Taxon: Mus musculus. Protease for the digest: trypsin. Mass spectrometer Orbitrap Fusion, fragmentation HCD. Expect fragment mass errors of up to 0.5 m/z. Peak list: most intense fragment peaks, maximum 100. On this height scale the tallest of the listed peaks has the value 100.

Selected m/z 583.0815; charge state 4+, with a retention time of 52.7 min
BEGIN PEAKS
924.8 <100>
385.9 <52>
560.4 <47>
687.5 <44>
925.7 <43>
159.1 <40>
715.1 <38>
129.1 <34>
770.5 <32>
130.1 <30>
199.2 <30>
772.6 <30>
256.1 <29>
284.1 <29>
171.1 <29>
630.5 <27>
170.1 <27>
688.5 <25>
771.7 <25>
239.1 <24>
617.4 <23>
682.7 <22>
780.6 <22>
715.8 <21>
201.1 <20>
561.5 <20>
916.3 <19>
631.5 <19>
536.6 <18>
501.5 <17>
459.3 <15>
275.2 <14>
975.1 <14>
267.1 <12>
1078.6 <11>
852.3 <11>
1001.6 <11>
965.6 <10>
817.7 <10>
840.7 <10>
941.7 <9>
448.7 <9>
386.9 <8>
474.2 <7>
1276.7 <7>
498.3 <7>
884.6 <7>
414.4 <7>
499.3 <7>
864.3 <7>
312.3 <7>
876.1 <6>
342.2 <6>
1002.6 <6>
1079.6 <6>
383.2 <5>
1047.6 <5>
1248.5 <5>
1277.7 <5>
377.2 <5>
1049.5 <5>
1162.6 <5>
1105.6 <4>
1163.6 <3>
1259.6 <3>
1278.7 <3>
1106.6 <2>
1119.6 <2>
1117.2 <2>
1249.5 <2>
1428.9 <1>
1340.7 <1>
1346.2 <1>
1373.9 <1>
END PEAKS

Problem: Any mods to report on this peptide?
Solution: No reportable modification.

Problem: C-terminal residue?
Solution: That is lysine (K).

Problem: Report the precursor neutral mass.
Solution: 2328.297 Da = 4 × (m/z − 1.00728).

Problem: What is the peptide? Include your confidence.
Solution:
1. WPPTPAPRPSTSLGNPLTALKK, 99%

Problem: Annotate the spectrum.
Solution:
129.1,y1-H2O
159.1,Imm-W
256.1,a2
275.2,y2
284.1,b2
385.9,y7++
459.3,y4
560.4,y5
561.5,y5 isotope
715.1,y21+++ or b14-NH3++
770.5,y7
780.6,b15++
840.7,y16++
876.1,y17++
884.6,y8
924.8,y18++
941.7,y9
975.1,y19++